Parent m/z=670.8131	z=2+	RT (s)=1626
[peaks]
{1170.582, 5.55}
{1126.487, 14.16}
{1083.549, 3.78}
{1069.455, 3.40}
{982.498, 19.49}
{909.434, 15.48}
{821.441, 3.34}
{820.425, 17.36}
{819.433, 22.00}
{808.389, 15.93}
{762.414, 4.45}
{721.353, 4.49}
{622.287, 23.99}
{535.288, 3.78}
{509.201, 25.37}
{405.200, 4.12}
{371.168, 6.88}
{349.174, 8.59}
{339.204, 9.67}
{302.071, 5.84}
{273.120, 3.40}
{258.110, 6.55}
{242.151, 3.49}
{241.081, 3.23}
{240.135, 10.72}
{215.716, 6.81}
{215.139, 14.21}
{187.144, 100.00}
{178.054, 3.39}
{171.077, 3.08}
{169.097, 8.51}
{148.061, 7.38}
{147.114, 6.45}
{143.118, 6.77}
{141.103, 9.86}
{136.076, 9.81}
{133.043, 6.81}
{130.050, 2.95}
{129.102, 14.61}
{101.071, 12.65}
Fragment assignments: 147.11 -> y1 | 349.17 -> y3 | 509.20 -> y4 | 622.29 -> y5 | 721.35 -> y6 | 808.39 -> y7 | 909.43 -> y8 | 1069.46 -> y9 | 1126.49 -> y10 | 215.14 -> b2 | 129.10 -> y1-H2O | 187.14 -> a2 | 133.04 -> Imm-C(cam)
Leading candidate: TLGC[Carbamidomethyl]TSVIC[Carbamidomethyl]SDK
Chance of being right: 99%
Elemental formula: C53H93N15O21S2
Calculated monoisotopic mass: 1339.6112 Da
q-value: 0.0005

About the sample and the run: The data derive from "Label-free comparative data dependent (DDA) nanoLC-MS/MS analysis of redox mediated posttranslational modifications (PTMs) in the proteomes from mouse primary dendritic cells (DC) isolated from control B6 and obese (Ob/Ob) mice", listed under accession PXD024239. The analysed material came from Mus musculus. Protein cleavage by trypsin. The mass spectrometer was Q Exactive HF.